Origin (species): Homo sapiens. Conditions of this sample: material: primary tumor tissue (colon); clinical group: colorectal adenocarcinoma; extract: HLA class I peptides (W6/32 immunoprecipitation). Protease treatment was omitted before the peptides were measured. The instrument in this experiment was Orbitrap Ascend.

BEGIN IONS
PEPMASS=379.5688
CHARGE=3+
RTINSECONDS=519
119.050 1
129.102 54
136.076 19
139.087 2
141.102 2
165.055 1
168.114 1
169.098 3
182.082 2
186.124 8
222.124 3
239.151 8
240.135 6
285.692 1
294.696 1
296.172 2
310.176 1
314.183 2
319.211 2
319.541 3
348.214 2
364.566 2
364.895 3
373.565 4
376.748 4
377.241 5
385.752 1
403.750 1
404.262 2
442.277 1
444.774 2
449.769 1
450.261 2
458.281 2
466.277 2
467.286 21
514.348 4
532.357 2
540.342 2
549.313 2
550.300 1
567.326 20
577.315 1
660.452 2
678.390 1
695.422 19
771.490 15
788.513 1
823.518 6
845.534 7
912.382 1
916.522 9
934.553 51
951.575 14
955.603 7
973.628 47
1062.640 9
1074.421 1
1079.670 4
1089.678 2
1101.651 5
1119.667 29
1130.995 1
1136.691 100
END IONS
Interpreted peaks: 182.082 [y1] | 310.176 [y2] | 466.277 [y3] | 567.326 [y4] | 695.422 [y5] | 348.214 [y5++] | 823.518 [y6] | 951.575 [y7] | 1079.670 [y8] | 540.342 [y8++] | 186.124 [b2] | 314.183 [b3] | 442.277 [b4] | 285.692 [b5++] | 549.313 [y4-H2O] | 550.300 [y4-NH3] | 678.390 [y5-NH3] | 403.750 [y6-NH3++] | 934.553 [y7-NH3] | 467.286 [y7-H2O++] | 1062.640 [y8-NH3] | 168.114 [b2-H2O] | 169.098 [b2-NH3] | 296.172 [b3-H2O] | 373.565 [precursor-H2O+++] | 1136.691 [precursor] | 514.348 [int(KKTR)] | 136.076 [immonium Y]
Call: GKQKKTRKY
Confidence in the match: 99%
Alternatives: none
Elemental formula: C50H89N17O13
Monoisotopic mass: 1135.6826 Da
Precursor error: +1.8 ppm
Matched intensity: 56%
Bond coverage: 8 of 8
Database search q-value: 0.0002
Species: Homo sapiens
Neutral mass: 1135.685 Da
Order taken from the database: none